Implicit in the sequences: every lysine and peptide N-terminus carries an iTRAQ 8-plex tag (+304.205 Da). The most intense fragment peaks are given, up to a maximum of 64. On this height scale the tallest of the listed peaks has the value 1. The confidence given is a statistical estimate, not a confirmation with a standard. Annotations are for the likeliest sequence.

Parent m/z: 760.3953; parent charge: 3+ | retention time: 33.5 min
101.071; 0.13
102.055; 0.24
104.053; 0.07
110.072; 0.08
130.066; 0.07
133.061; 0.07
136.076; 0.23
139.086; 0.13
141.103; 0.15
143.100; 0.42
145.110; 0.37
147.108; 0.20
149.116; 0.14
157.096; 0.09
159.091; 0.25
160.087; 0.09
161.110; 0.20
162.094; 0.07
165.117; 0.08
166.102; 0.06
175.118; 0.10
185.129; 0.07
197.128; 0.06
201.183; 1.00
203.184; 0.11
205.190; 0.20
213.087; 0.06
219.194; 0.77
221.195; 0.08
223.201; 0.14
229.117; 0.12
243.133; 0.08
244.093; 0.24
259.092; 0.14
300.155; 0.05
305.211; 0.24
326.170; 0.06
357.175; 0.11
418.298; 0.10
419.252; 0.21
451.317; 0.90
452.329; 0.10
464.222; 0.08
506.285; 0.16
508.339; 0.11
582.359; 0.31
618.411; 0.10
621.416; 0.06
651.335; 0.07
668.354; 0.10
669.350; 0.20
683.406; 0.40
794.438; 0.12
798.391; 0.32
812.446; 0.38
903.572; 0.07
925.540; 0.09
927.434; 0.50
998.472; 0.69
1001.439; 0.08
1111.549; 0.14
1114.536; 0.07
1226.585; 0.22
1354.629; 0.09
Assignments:
m/z 101.071: immonium Q
m/z 102.055: immonium E
m/z 104.053: immonium M
m/z 136.076: immonium Y
m/z 305.211: tag ion
m/z 357.175: internal-LDQ
m/z 419.252: b(1)
m/z 451.317: y(1)
m/z 582.359: y(2)
m/z 683.406: y(3)
m/z 794.438: y(4)-H2O
m/z 812.446: y(4)
m/z 925.540: y(5)
m/z 998.472: b(6)
m/z 1111.549: b(7)
m/z 1226.585: b(8)
m/z 1354.629: b(9)
Sequence: NAYEESLDQLETMK
How sure: confident
Mods: only the fixed ones; Cleavages seen: 9 of 13; Source protein: Myosin, heavy chain 6, cardiac muscle, alpha (A0A3Q1FU36); Observed mass: 2278.164 Da

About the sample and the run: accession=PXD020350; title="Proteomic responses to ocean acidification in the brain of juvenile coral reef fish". The sample analysed here came from Acanthochromis polyacanthus. Whole brain proteins from AllPrep flow-through, acetone precipitated, urea lysis, trypsin digestion, Sep-Pak desalting, iTRAQ 8-plex labelling of pooled samples, SCX fractionation into 15 fractions, nanoLC-MS/MS on Q Exactive HF, positive mode, top-10 HCD, three technical replicates. The sample: material: whole brain; time: juvenile, 5 weeks old; extract: protein, tryptic peptides, SCX fractionated; mixed channels: control and elevated CO2 (short-term, long-term, inter-generational) for sensitive and tolerant parental phenotypes. The enzyme used for digestion was trypsin. Run on Q Exactive HF.